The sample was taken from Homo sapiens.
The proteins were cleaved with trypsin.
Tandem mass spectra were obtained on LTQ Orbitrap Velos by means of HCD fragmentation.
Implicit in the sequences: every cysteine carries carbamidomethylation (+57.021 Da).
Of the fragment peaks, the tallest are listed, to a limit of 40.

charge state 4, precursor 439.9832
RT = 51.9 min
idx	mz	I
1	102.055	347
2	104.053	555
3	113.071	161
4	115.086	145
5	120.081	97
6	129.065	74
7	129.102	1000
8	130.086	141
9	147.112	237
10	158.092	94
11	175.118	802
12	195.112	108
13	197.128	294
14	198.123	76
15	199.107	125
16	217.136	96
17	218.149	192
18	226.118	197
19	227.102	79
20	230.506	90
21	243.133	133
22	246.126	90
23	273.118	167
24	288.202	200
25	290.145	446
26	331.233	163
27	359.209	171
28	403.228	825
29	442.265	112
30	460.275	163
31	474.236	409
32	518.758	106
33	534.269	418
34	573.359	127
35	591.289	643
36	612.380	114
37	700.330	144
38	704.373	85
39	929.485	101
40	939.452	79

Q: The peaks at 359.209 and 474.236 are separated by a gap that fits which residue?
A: The gap equals 115.027 and corresponds to aspartate (D), which has a residue mass of 115.027.

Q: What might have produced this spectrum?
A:
  KMVDPEKPQLGMIDR: firm

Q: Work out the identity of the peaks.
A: 175.118 -> y1, 290.145 -> y2, 403.228 -> y3, 534.269 -> y4, 591.289 -> y5, 704.373 -> y6, 929.485 -> y8, 359.209 -> b3, 474.236 -> b4, 700.330 -> b6, 158.092 -> y1-17, 273.118 -> y2-17, 518.758 -> b9-17(2+), 198.123 -> int PQ-28, 199.107 -> int PE-28, 226.118 -> int PQ, 227.102 -> int PE, 102.055 -> imm. E, 104.053 -> imm. M

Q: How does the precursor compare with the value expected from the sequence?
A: The theoretical m/z is 439.9826, which gives an error of +1.4 ppm.

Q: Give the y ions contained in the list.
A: y1, y2, y3, y4, y5, y6 and y8.